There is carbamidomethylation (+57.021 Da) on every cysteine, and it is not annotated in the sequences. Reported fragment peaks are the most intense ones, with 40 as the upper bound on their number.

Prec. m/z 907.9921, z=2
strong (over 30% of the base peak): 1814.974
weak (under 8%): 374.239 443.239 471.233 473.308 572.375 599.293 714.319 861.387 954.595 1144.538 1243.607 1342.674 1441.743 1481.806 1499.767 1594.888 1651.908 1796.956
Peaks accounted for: 374.24 y4, 473.31 y5, 572.38 y6, 954.60 y10, 1481.81 y14, 1594.89 y15, 1651.91 y16, 471.23 b4, 599.29 b5, 714.32 b6, 861.39 b7, 1144.54 b10, 1243.61 b11, 1342.67 b12, 1441.74 b13, 443.24 a4, 1814.97 precursor
Peptide: YGLHQDFPSVVVVGLGK [99%]
PTMs: none
Chemical formula: C85H131N21O23
Error: -1.7 ppm
Intensity explained: 95%
Backbone bonds with an ion: 11 of 16
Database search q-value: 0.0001
From protein: Cytosol aminopeptidase (Lap3, Q9CPY7)
Position in protein: 87-103
Termini: one end was not made by the enzyme
Order not shown by the fragments: P8-V10, G14-K17

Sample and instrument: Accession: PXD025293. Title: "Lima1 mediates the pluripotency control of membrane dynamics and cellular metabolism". This sample is of Mus musculus origin. Sample details: treatment: proximity-dependent biotinylation of Lima1 interactors; extract: anti-biotin antibody enrichment of biotinylated peptides. The digesting enzyme was trypsin. Recorded on timsTOF Pro. The software merged each recognised isotope cluster into one peak at charge 1.